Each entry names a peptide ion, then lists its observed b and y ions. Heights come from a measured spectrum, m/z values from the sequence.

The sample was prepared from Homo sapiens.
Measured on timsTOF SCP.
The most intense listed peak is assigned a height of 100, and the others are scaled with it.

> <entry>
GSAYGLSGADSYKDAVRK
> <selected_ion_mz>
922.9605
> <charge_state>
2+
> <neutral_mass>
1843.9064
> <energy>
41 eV
"m/z (Th)","RelativeIntensity","annotation"
"303.214","98","y2"
"436.183","80","b5"
"473.319","100","y4"
"549.267","84","b6"
"588.346","18","y5"
"716.441","71","y6"
"764.357","85","b9"
END

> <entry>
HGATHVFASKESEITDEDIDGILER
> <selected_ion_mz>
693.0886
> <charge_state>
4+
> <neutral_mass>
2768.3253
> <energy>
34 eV
"m/z (Th)","RelativeIntensity","annotation"
"195.088","28","b2"
"252.619","66","b5^2+"
"266.125","51","b3"
"302.154","64","b6^2+"
"304.162","46","y2"
"367.172","42","b4"
"375.688","56","b7^2+"
"408.235","29","y7^2+"
"411.206","47","b8^2+"
"417.246","100","y3"
"454.722","36","b9^2+"
"504.231","91","b5"
"518.770","14","b10^2+"
"530.330","22","y4"
"583.291","28","b11^2+"
"587.351","91","y5"
"603.300","40","b6"
"626.807","73","b12^2+"
"638.307","25","y11^2+"
"691.328","36","b13^2+"
"694.849","4","y12^2+"
"702.378","67","y6"
"747.870","32","b14^2+"
"750.368","16","b7"
"798.394","33","b15^2+"
"815.462","49","y7"
"821.405","35","b8"
"855.908","51","b16^2+"
"908.437","22","b9"
"920.429","9","b17^2+"
"930.489","23","y8"
"977.943","30","b18^2+"
"1010.490","10","y18^2+"
"1059.532","4","y9"
"1084.024","19","y19^2+"
"1174.559","20","y10"
"1275.606","9","y11"
END

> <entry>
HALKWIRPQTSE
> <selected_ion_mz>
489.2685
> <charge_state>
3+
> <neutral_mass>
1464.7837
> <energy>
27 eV
"m/z (Th)","RelativeIntensity","annotation"
"318.684","40","b5^2+"
"322.187","35","b3"
"336.140","27","y3"
"450.282","59","b4"
"453.277","35","b7^2+"
"501.803","5","b8^2+"
"561.251","13","y5"
"565.833","56","b9^2+"
"616.357","82","b10^2+"
"636.362","25","b5"
"659.873","33","b11^2+"
"664.870","100","y11^2+"
"717.353","38","y6"
"830.437","13","y7"
"1016.516","24","y8"
END

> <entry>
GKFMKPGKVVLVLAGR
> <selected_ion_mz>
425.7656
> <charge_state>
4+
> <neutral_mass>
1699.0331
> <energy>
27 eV
"m/z (Th)","RelativeIntensity","annotation"
"303.178","33","y3"
"333.192","32","b3"
"364.245","30","y7^2+"
"416.262","100","y4"
"464.233","42","b4"
"487.286","90","b9^2+"
"515.330","66","y5"
"536.820","47","b10^2+"
"628.414","50","y6"
"642.897","64","b12^2+"
"727.482","40","y7"
"826.551","10","y8"
"973.565","67","b9"
END

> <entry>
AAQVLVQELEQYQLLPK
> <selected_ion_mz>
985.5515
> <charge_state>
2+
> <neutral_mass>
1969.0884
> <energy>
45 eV
"m/z (Th)","RelativeIntensity","annotation"
"271.140","61","b3"
"357.250","50","y3"
"370.208","100","b4"
"483.293","53","b5"
"582.361","98","b6"
"598.392","57","y5"
"710.420","44","b7"
"761.456","53","y6"
"889.514","43","y7"
"1018.557","77","y8"
"1699.963","20","y14"
END

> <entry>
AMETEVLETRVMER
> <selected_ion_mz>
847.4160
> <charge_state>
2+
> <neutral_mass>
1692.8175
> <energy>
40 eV
"m/z (Th)","RelativeIntensity","annotation"
"304.162","100","y2"
"332.127","71","b3"
"433.175","56","b4"
"435.202","75","y3"
"661.286","41","b6"
"903.413","79","b8"
END

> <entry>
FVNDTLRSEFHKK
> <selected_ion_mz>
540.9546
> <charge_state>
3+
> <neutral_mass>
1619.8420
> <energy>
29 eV
"m/z (Th)","RelativeIntensity","annotation"
"247.144","14","b2"
"275.208","12","y2"
"412.267","17","y3"
"466.259","14","y7^2+"
"559.335","11","y4"
"573.325","16","y9^2+"
"577.262","11","b5"
"630.838","13","y10^2+"
"687.860","100","y11^2+"
"688.378","25","y5"
"737.394","29","y12^2+"
"737.875","4","b12^2+"
"775.410","9","y6"
"1044.595","2","y8"
"1209.590","5","b10"
END

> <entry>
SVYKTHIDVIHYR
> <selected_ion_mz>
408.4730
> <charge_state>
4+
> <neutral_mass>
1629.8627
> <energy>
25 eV
"m/z (Th)","RelativeIntensity","annotation"
"294.666","100","y4^2+"
"338.182","53","y2"
"458.256","69","y7^2+"
"475.241","70","y3"
"478.266","43","b4"
"526.785","69","y8^2+"
"577.309","65","y9^2+"
"588.325","46","y4"
"641.357","59","y10^2+"
"687.394","76","y5"
"716.373","48","b6"
"722.888","50","y11^2+"
"802.421","69","y6"
"915.505","46","y7"
END

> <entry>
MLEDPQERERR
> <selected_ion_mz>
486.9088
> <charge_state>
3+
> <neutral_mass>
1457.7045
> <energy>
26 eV
"m/z (Th)","RelativeIntensity","annotation"
"245.132","23","b2"
"308.686","35","y4^2+"
"331.220","19","y2"
"374.174","11","b3"
"437.236","15","y6^2+"
"485.762","99","y7^2+"
"489.201","22","b4"
"543.276","56","y8^2+"
"607.797","57","y9^2+"
"642.804","33","b10^2+"
"664.339","100","y10^2+"
END

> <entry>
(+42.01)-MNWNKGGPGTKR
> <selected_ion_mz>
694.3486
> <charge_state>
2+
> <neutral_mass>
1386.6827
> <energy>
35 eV
"m/z (Th)","RelativeIntensity","annotation"
"288.101","82","b2"
"474.181","65","b3"
"558.336","49","y5"
"615.357","75","y6"
"672.379","100","y7"
"914.517","18","y9"
"1214.639","65","y11"
END